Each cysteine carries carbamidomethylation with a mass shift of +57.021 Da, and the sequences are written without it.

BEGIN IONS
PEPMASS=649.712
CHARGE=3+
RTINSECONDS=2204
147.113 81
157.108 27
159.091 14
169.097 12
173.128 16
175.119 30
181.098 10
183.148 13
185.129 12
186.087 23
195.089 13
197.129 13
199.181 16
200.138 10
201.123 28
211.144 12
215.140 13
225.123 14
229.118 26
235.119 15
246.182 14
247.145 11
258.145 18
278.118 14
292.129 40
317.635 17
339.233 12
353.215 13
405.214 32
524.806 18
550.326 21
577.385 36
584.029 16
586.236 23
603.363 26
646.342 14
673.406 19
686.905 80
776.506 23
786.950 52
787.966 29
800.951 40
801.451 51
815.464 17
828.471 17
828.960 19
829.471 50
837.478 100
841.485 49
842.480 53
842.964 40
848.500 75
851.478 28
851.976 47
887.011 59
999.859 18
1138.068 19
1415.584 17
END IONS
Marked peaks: 147.113 [y1 +K] | 246.182 [y2 +V] | 550.326 [y10²⁺] | 577.385 [b5] | 848.500 [b8 +VGD] | 524.806 [b10²⁺ +IS] | 686.905 [b13²⁺ +RPA] | 800.951 [b15²⁺ +PM] | 851.478 [b16²⁺ +T] | 887.011 [y17-H2O²⁺] | 842.480 [b16-H2O²⁺] | 842.964 [b16-NH3²⁺] | 801.451 [b15²⁺ M+1] | 851.976 [b16²⁺ M+1]
Match: RPPIIVGDISRPAPMTVK - highly likely
PTMs: none | Elemental formula: C87H151N25O23S | Explained intensity: 39% | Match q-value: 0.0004 | Taxon: Madurella mycetomatis | Neutral mass: 1946.114 Da | Termini: one end was not made by the enzyme

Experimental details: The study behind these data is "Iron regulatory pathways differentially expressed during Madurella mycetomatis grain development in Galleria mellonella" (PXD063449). The sample was taken from Madurella mycetomatis. Sample details: strain: MM55; material: mycelia; treatment: iron limitation; time: 7 days; medium: iron-deplete yeast nitrogen base with glucose and glutamine, pH 6.5; extract: SDS lysate, FASP tryptic digest. Proteolysis was carried out with trypsin. The peptide ions were fragmented by HCD; the mass spectrometer was Q Exactive.